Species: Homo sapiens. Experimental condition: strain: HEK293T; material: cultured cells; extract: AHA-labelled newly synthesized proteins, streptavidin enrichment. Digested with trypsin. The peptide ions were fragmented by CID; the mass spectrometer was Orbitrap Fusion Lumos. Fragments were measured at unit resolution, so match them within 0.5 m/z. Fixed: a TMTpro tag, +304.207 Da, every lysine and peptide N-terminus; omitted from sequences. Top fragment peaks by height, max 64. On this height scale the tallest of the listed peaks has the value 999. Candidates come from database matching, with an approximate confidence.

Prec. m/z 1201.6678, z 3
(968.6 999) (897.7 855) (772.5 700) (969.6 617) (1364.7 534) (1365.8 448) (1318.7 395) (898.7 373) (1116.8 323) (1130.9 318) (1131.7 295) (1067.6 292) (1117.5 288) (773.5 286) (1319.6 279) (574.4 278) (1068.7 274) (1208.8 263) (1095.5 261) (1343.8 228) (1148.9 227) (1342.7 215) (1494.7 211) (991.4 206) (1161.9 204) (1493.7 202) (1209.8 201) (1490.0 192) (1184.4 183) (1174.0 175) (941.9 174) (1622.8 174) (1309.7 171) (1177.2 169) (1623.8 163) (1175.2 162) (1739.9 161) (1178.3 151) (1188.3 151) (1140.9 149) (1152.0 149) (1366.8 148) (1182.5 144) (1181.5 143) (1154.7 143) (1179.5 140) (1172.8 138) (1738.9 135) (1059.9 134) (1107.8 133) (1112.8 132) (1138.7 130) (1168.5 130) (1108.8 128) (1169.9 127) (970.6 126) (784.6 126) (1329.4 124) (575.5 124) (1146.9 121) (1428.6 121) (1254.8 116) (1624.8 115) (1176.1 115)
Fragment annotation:
mz,ion
772.5,y6
968.6,y8
1067.6,y9
1364.7,y12
1493.7,y13
1622.8,y14
574.4,b3
784.6,b5
897.7,b6
1107.8,b8
1208.8,b9
1490.0,b12
941.9,b16(2+)
991.4,b17(2+)
1318.7,b23(2+)
575.5,b3 M+1
773.5,y6 M+1
898.7,b6 M+1
969.6,y8 M+1
1209.8,b9 M+1
1365.8,y12 M+1
1494.7,y13 M+1
1623.8,y14 M+1
Proposed sequence: LGVPLLPLTPAIYTGAVEEPAEVPVPEQGWR
Probability: 90%
Close rivals: none found
Modifications: only the fixed ones
Calculated mass: 3601.9721 Da
Precursor mass error: +2.6 ppm
Matched intensity: 53%
Bonds covered: 13 of 30
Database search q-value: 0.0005
Protein's organism: Homo sapiens
Neutral mass: 3601.982 Da